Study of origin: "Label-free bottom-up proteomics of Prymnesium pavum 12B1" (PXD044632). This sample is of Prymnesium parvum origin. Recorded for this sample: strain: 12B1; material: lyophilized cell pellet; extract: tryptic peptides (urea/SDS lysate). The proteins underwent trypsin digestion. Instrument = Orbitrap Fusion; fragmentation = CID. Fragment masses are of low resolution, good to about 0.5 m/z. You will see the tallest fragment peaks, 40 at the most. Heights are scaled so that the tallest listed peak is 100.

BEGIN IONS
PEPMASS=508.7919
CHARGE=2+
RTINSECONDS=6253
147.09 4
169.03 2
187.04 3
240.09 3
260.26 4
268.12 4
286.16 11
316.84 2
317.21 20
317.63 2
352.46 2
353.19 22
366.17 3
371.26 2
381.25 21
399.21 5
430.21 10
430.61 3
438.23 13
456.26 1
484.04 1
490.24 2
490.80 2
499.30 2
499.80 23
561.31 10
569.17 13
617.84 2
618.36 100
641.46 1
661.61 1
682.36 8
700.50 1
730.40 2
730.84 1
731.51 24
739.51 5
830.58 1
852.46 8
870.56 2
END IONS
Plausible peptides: {"EGVLGMLGLK": 0.99}
Mods: none; Molecular formula: C45H81N11O13S; Monoisotopic mass: 1015.5736 Da; Taxon: Prymnesium parvum; Stretches of unproven order: E1-G2
Fragment annotation:
| m/z | ion |
|---|---|
| 147.09 | y1 |
| 169.03 | b2-H2O |
| 187.04 | b2 |
| 260.26 | y2 |
| 268.12 | b3-H2O |
| 286.16 | b3 |
| 317.21 | y3 |
| 366.17 | y7²⁺ |
| 371.26 | a4 |
| 381.25 | b4-H2O |
| 399.21 | b4 |
| 430.21 | y4 |
| 438.23 | b5-H2O |
| 456.26 | b5 |
| 499.80 | parent-H2O²⁺ |
| 561.31 | y5 |
| 569.17 | b6-H2O |
| 618.36 | y6 |
| 682.36 | b7-H2O |
| 731.51 | y7 |
| 739.51 | b8-H2O |
| 852.46 | b9-H2O |